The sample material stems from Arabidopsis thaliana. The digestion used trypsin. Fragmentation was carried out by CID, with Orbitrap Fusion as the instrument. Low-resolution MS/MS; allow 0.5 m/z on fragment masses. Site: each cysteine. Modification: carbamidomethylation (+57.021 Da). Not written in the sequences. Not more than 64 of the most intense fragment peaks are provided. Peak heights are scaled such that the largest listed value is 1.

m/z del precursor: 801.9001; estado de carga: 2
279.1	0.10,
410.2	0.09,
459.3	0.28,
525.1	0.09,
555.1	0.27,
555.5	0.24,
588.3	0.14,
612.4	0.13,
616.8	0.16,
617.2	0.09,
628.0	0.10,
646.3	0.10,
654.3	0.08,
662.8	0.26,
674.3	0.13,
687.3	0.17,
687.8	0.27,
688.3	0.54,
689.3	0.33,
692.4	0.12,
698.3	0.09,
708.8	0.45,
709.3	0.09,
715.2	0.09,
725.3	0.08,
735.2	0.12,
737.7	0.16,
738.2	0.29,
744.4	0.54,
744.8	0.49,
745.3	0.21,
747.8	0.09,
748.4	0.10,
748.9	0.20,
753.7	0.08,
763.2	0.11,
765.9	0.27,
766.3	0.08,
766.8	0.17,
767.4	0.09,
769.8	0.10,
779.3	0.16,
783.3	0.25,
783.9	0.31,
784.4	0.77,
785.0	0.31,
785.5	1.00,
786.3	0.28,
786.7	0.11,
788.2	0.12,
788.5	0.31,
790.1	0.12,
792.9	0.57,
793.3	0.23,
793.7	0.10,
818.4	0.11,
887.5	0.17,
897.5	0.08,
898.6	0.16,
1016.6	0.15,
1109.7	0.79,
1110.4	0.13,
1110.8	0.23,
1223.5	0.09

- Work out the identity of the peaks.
  279.1: b2, 555.5: y10^2, 612.4: y11^2, 617.2: y5, 687.3: b6-H2O, 688.3: y6, 744.4: y13^2, 785.5: y7, 786.3: y7 M+1, 792.9: prec-H2O^2, 818.4: b7, 897.5: b8-H2O, 898.6: y8, 1109.7: y10, 1223.5: y11

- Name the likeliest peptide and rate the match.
  DYTNPNLPAEQKGR
Match probability: 99%

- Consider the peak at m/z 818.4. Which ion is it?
  Peak m/z 818.4 -> b7: the first 7 residues (DYTNPNL), charge 1+.

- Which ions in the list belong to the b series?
  b2 and b7.